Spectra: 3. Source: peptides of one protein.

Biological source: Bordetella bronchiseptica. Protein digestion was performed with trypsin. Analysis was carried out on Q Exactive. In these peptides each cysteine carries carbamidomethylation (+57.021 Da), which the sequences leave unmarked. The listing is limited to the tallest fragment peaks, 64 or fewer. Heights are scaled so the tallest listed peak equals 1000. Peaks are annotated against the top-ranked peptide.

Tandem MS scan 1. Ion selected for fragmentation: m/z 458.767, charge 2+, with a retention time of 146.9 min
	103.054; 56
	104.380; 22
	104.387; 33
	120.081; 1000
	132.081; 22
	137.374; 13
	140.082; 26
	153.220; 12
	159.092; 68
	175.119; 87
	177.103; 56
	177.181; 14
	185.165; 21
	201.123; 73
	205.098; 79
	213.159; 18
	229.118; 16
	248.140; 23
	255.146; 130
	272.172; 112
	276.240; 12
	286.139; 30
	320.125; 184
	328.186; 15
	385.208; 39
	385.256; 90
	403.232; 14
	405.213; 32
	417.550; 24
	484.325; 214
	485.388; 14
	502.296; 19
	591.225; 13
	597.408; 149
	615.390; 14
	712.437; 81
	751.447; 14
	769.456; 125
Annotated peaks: 175.119 [y1 +R], 272.172 [y2 +P], 385.256 [y3 +L], 484.325 [y4 +V], 597.408 [y5 +I], 712.437 [y6 +D], 769.456 [y7 +G], 205.098 [b2 +FG], 320.125 [b3 +D], 255.146 [y2-NH3], 751.447 [y7-H2O], 177.103 [a2], 185.165 [internal IV-CO], 201.123 [internal DI-CO], 213.159 [internal IV], 229.118 [internal DI], 286.139 [internal GDI], 328.186 [internal DIV], 385.208 [internal GDIV], 120.081 [imm(F)]
Candidate: FGDIVLPR
P(correct): 0.99

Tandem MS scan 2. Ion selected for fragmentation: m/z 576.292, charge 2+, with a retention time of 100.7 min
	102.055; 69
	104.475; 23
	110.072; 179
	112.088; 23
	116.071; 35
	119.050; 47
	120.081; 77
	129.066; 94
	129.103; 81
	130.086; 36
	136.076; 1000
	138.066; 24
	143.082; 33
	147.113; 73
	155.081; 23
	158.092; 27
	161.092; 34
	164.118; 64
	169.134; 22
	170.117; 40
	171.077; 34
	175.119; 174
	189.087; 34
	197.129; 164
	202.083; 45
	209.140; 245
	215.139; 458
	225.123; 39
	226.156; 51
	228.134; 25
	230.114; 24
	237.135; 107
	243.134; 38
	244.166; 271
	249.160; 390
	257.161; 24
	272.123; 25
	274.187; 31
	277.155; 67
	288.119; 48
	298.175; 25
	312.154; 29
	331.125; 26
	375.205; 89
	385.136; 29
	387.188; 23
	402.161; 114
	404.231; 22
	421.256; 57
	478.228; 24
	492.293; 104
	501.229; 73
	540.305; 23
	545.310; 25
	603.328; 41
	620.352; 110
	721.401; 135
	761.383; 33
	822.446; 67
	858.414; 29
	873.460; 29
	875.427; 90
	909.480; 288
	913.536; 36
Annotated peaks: 147.113 [y1 +K], 244.166 [y2 +P], 375.205 [y3 +M], 545.310 [y5 +AV], 761.383 [y7 +SE], 875.427 [y8 +N], 277.155 [b2 +YL], 478.228 [b4 +NS], 129.103 [y1-H2O], 130.086 [y1-NH3], 226.156 [y2-H2O], 249.160 [a2], 288.119 [internal SEA], 331.125 [internal NSE], 387.188 [internal SEAV], 402.161 [internal NSEA], 102.055 [imm(E)], 136.076 [imm(Y)]
Candidate: YLNSEAVMPK
P(correct): 0.99
Likely co-fragmented peptide: EISTTQAFVR [z=2] - 175.119 [y1], 243.134 [b2], 274.187 [y2], 421.256 [y3], 492.293 [y4], 620.352 [y5], 721.401 [y6], 822.446 [y7], 909.480 [y8]

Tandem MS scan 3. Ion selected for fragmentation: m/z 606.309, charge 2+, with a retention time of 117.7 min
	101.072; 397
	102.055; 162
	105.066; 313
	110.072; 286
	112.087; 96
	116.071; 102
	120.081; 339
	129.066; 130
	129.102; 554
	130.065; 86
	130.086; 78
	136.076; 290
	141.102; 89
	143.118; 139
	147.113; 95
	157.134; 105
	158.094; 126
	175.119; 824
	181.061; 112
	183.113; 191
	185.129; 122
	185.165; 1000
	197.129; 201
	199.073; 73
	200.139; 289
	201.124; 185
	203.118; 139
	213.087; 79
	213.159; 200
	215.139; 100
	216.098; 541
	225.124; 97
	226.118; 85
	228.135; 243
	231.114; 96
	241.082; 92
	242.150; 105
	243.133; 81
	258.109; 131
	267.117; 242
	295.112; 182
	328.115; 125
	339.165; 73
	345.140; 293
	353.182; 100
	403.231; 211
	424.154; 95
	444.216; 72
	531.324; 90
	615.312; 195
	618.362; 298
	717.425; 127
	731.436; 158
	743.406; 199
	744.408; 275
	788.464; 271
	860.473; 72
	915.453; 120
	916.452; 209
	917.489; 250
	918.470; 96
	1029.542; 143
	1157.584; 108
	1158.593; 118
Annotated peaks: 175.119 [y1 +R], 618.362 [y6], 717.425 [y7 +V], 788.464 [y8 +A], 295.112 [b2 +M(+15.99)F], 424.154 [b3 +E], 158.094 [y1-NH3], 231.114 [b2-CH4SO], 267.117 [a2], 228.135 [internal AVG], 102.055 [imm(E)], 112.087 [imm(R-NH3)], 120.081 [imm(F)]
Candidate: M(+15.99)FEAVGVTVSR
P(correct): 0.99

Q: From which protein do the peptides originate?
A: Pseudouridine synthase (L490_3082, A0ABR4R904).

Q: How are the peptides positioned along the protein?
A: YLNSEAVMPK (103-112), MFEAVGVTVSR (304-314), FGDIVLPR (320-327).

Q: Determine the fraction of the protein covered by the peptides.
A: Coverage = 29/482 residues = 6%.